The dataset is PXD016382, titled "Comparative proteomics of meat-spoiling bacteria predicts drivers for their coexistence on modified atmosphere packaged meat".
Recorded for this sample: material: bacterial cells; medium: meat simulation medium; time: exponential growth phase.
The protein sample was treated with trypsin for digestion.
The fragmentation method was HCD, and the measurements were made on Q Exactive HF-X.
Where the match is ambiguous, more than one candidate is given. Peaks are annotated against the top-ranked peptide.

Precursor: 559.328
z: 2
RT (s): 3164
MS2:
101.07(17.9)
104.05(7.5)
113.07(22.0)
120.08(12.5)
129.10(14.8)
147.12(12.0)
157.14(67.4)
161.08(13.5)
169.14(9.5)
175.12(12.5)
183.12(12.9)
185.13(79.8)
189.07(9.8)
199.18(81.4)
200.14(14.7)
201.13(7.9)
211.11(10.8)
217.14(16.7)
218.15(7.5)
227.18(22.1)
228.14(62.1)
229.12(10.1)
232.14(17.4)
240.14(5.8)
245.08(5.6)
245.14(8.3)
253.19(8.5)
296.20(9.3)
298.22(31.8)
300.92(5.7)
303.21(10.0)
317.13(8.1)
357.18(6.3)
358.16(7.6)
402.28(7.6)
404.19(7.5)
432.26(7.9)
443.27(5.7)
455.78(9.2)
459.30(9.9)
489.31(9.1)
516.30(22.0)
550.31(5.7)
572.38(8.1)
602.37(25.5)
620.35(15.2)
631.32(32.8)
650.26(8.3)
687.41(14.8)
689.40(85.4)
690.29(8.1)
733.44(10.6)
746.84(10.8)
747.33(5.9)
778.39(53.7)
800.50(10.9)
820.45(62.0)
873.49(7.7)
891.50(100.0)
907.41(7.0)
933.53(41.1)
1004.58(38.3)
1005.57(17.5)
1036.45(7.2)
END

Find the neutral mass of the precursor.
Taking the proton mass 1.00728 off the m/z and then multiplying by 2 gives 1116.641 Da.

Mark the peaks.
175.12 y1; 432.26 y4; 602.37 y6; 689.40 y7; 820.45 y8; 933.53 y9; 185.13 b2; 298.22 b3; 516.30 b5; 157.14 a2; 104.05 immonium M

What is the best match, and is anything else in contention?
IALMSGLTGVR, probability 90%
Probably co-isolated: GMQLDLGAIAK (2+, m/z 558.82): 147.12 y1; 189.07 b2; 218.15 y2; 317.13 b3; 402.28 y4; 459.30 y5; 572.38 y6; 687.41 y7; 800.50 y8